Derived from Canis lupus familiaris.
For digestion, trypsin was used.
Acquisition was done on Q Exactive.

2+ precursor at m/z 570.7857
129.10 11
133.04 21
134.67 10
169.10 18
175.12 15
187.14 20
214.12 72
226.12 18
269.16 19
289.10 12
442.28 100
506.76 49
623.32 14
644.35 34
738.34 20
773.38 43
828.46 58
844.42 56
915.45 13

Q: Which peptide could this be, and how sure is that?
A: AGPAAESDPLGR
Est. probability: 99%

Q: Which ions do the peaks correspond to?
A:
- y(4), 442.28
- y(8), 844.42
- y(10)++, 506.76
- y(7), 773.38
- y(6), 644.35
- b(3), 226.12
- PA internal, 169.10
- y(1), 175.12
- y(9), 915.45

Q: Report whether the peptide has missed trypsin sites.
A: None were missed.